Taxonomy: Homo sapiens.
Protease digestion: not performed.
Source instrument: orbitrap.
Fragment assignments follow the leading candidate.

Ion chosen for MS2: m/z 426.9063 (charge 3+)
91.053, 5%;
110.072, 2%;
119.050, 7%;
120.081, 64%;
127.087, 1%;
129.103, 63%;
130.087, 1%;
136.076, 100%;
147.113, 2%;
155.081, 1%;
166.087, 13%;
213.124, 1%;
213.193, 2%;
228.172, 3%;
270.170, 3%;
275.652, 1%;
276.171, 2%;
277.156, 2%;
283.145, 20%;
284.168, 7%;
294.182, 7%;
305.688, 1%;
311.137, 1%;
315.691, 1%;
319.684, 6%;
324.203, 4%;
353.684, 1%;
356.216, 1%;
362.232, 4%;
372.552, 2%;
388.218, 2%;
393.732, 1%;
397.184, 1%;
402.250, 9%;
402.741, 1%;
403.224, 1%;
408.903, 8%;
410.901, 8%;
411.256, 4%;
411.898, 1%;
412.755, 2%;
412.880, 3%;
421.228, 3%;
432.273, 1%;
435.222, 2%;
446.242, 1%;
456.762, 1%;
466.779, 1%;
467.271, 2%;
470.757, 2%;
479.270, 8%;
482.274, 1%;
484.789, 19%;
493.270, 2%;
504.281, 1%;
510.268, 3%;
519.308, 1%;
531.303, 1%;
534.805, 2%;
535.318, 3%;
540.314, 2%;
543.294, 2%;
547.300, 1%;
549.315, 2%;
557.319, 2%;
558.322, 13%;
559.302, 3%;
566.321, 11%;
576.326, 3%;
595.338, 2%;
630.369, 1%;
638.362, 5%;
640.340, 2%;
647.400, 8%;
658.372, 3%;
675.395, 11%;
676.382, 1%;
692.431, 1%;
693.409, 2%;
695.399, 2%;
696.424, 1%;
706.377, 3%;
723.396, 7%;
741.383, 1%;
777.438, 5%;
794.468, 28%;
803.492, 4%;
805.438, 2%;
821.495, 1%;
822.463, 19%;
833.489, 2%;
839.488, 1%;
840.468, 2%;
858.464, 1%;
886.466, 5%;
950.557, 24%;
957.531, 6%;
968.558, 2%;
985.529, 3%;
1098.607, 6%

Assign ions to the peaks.
120.081 -> immonium F, 136.076 -> immonium Y, 166.087 -> y1, 228.172 -> int(VK), 276.171 -> y2-H2O, 277.156 -> y2-NH3, 283.145 -> a2, 294.182 -> y2, 311.137 -> b2, 372.552 -> y8³⁺, 421.228 -> precursor-NH3³⁺, 432.273 -> int(FKR), 435.222 -> b6-NH3²⁺, 484.789 -> y7²⁺, 493.270 -> b7²⁺, 504.281 -> y4-NH3, 547.300 -> int(RYQV), 557.319 -> b8²⁺, 558.322 -> y8²⁺, 576.326 -> int(KRYQ), 595.338 -> b4, 741.383 -> b5-NH3, 840.468 -> y6, 858.464 -> a6, 886.466 -> b6, 957.531 -> a7, 968.558 -> y7, 985.529 -> b7, 1098.607 -> y8-NH3

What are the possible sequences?
YFKRYQVKF, 99%